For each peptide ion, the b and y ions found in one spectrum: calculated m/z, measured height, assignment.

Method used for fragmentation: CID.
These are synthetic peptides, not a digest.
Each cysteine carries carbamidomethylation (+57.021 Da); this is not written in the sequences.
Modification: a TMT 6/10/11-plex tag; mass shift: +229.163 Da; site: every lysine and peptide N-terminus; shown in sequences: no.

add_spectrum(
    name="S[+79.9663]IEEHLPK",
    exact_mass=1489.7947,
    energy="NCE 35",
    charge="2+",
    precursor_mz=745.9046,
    Mz=np.array([376.276, 397.169, 473.328, 510.253, 558.270, 586.413, 639.295, 723.471, 768.338, 852.514, 905.397, 981.557, 1018.481, 1094.641]),
    intensity=np.array([120, 40, 1000, 20, 310, 170, 120, 230, 140, 90, 130, 60, 390, 90]),
    annotation=["y1", "b1", "y2", "b2", "b7^2", "y3", "b3", "y4", "b4", "y5", "b5", "y6", "b6", "y7"]
)

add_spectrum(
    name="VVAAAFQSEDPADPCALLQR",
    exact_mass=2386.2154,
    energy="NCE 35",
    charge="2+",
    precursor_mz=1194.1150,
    Mz=np.array([428.307, 499.344, 570.381, 641.418, 760.413, 788.487, 857.466, 916.545, 972.493, 1003.577, 1132.620, 1140.583, 1247.647, 1255.610, 1384.653, 1415.737, 1471.685, 1530.764, 1599.743, 1746.812, 1817.849, 1888.886, 1959.923]),
    intensity=np.array([40, 50, 70, 90, 10, 60, 1000, 80, 30, 30, 50, 440, 460, 40, 20, 30, 60, 550, 30, 50, 30, 20, 20]),
    annotation=["b2", "b3", "b4", "b5", "y6", "b6", "y7", "b7", "y8", "b8", "b9", "y10", "b10", "y11", "y12", "b12", "y13", "b13", "y14", "y15", "y16", "y17", "y18"]
)

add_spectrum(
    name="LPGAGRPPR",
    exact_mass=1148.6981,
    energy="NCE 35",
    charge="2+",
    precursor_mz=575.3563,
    Mz=np.array([175.119, 272.172, 343.254, 369.224, 391.248, 404.233, 439.774, 440.307, 488.301, 497.328, 568.366, 625.387, 710.406, 781.488, 807.458, 878.541, 975.594]),
    intensity=np.array([20, 10, 410, 90, 80, 70, 40, 20, 20, 1000, 20, 10, 10, 100, 460, 30, 30]),
    annotation=["y1", "y2", "b1", "y3", "b6^2", "y8^2", "b7^2", "b2", "b8^2", "b3", "b4", "b5", "y7", "b6", "y8", "b7", "b8"]
)

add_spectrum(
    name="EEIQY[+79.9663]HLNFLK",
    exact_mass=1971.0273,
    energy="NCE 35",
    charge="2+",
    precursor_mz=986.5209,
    Mz=np.array([359.213, 376.276, 488.255, 489.360, 555.247, 601.339, 611.789, 622.326, 636.428, 668.810, 686.355, 729.398, 742.897, 750.471, 798.887, 807.418, 863.555, 972.428, 1000.614, 1109.487, 1222.571, 1243.644, 1336.614, 1371.702, 1483.682, 1484.786, 1596.766, 1613.829]),
    intensity=np.array([310, 930, 770, 630, 120, 730, 240, 30, 660, 70, 20, 550, 220, 1000, 500, 40, 830, 370, 730, 760, 480, 480, 390, 70, 430, 740, 730, 140]),
    annotation=["b1", "y1", "b2", "y2", "b6^2", "b3", "b7^2", "y7^2", "y3", "b8^2", "y8^2", "b4", "y9^2", "y4", "b10^2", "y10^2", "y5", "b5", "y6", "b6", "b7", "y7", "b8", "y8", "b9", "y9", "b10", "y10"]
)

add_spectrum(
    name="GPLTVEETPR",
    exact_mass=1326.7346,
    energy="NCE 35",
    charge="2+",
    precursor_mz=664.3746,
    Mz=np.array([272.172, 287.192, 373.219, 384.244, 497.328, 502.262, 598.376, 631.305, 697.445, 730.373, 826.487, 831.421, 944.505, 955.530, 1041.557, 1056.578, 1153.630]),
    intensity=np.array([130, 230, 590, 10, 140, 680, 270, 100, 280, 110, 1000, 160, 30, 990, 390, 470, 80]),
    annotation=["y2", "b1", "y3", "b2", "b3", "y4", "b4", "y5", "b5", "y6", "b6", "y7", "y8", "b7", "y9", "b8", "b9"]
)